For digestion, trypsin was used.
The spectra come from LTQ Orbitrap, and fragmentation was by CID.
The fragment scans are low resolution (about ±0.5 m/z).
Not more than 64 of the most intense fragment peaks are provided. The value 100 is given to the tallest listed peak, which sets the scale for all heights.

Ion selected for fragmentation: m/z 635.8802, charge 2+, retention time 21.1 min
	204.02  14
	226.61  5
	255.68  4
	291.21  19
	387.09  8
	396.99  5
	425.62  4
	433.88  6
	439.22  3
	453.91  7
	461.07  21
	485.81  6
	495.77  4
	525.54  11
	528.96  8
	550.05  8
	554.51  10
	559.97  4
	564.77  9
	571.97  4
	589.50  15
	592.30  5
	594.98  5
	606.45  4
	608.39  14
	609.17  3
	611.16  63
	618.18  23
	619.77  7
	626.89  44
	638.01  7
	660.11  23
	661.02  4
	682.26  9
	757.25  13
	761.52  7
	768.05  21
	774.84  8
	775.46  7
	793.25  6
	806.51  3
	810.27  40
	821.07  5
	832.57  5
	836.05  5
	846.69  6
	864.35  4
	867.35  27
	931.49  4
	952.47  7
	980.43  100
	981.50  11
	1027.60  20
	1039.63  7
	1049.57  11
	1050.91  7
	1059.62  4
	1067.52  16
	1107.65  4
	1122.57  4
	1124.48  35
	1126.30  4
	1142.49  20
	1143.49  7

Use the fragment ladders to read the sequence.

The precursor appears at m/z 635.8802 with charge 2+; its neutral mass is 1269.746 Da.

y ladder from the C-terminus, baseline water + proton = 19.018:
y2 204.02: +185.00 = a gap consistent with A + N, or G + K/Q
y3 291.21: +87.19 = S
y5 461.07: +169.86 = a gap consistent with A + V, or G + L/I
y7 660.11: +199.04 = a gap consistent with A + K/Q
y9 931.49: +271.38 = a gap consistent with D + R
From the end of the y ladder to the whole peptide (MH+): 339.26 = an open gap

Reading the b ions from the N-terminus, with a proton (1.007) as the start:
b 611.16: +610.15 = an open gap
b 682.26: +71.10 = A
b 810.27: +128.01 = K/Q
b 867.35: +57.08 = G
b 980.43: +113.08 = L/I
b 1067.52: +87.09 = S
b 1124.48: +56.96 = G
Difference between MH+ less water and the last b ion: 128.26 = K/Q

What the steps support is <339.26><271.38>A(K/Q)GLSG(K/Q); they leave the rest open. L is written for L/I.

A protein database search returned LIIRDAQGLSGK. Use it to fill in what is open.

LII accounts for the 339.26 gap (calc. 339.252).
RD accounts for the 271.38 gap (calc. 271.128).
Whole peptide: calculated 1269.740 Da, measured 1269.746.

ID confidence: very strong, 99%
Matched peaks:
y2 204.02
y3 291.21
y5 461.07
y7 660.11
y9 931.49
b5 611.16
b6 682.26
b7 810.27
b8 867.35
b9 980.43
b10 1067.52
b11 1124.48
y4-NH3 387.09
y8-H2O 757.25
b7-NH3 793.25
b10-H2O 1049.57
a9 952.47
parent-H2O++ 626.89
y7 iso1 661.02
b9 iso1 981.50